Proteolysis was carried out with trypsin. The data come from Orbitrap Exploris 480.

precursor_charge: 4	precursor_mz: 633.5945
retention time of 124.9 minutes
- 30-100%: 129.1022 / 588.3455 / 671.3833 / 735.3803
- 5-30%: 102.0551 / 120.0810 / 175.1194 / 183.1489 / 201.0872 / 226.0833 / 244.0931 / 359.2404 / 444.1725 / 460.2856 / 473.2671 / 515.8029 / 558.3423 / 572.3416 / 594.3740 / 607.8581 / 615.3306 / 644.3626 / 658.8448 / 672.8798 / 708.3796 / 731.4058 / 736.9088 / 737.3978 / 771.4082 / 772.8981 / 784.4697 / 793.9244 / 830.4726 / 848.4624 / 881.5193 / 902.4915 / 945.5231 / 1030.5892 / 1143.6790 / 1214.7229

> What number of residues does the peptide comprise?
The peptide is 22 residues long.

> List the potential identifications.
KLGLKFDDLIAEENPIM(ox)QTALR
ID confidence: confident
Close rivals: -

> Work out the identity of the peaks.
102.0551 (E immonium), 120.0810 (F immonium), 175.1194 (y1), 201.0872 (internal-AE), 226.0833 (internal-EN-H2O), 244.0931 (internal-EN), 359.2404 (y3), 444.1725 (internal-AEEN), 460.2856 (y4), 473.2671 (y8++), 515.8029 (b9++), 572.3416 (b10++), 588.3455 (y5), 607.8581 (b11++), 671.3833 (y6-CH4SO), 735.3803 (y6), 736.9088 (b13++), 784.4697 (b7-H2O), 793.9244 (b14++), 848.4624 (y7), 881.5193 (y8-CH4SO), 945.5231 (y8), 1030.5892 (b9), 1143.6790 (b10), 1214.7229 (b11)

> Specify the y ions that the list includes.
y1, y3, y4, y5, y6, y7 and y8.

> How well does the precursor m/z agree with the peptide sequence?
Theoretical m/z 633.5939; mass error +0.9 ppm.

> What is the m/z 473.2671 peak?
Ion: y8++. m/z: 473.2671. Corresponds to the last 8 residues (PIMQTALR), charge 2+.

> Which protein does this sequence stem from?
Cytochrome b-c1 complex subunit 7, mitochondrial (QCR7, P00128), residues 40 to 61.